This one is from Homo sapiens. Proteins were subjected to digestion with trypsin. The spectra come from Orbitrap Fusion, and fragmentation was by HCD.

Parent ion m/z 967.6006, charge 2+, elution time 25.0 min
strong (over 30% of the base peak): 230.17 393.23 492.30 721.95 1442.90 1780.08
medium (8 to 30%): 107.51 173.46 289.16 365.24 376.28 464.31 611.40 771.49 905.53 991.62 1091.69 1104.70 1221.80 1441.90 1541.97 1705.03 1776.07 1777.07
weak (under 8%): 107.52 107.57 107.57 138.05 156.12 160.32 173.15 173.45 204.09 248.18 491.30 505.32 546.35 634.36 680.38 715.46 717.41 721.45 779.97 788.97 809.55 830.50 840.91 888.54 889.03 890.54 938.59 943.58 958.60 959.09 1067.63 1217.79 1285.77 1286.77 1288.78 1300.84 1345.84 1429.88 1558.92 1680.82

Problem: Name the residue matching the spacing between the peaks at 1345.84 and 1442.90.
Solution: Difference 97.06, in line with proline (P) (residue mass 97.05).

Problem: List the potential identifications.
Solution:
- (tmt)-YVPQLLK(tmt)EEK(tmt) - confident, 99%

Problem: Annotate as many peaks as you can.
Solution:
- y1, 376.28
- y2, 505.32
- y3, 634.36
- y4, 991.62
- y5, 1104.70
- y6, 1217.79
- y7, 1345.84
- y8, 1442.90
- y8^2, 721.95
- y9, 1541.97
- y9^2, 771.49
- b1, 393.23
- b2, 492.30
- b4, 717.41
- b5, 830.50
- b6, 943.58
- b7, 1300.84
- b8, 1429.88
- b9, 1558.92
- b9^2, 779.97
- a1, 365.24
- a2, 464.31
- prec-H2O^2, 958.60
- prec-NH3^2, 959.09
- internal PQLLK(tmt), 809.55
- internal PQLLK(tmt)E, 938.59
- cleaved tag, 230.17

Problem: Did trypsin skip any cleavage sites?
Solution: 1 altogether: after K7.

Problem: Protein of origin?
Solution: Ecto-ADP-ribosyltransferase 3 (ART3, Q13508), residues 51 to 60.

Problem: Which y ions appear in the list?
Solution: y1, y2, y3, y4, y5, y6, y7, y8 and y9.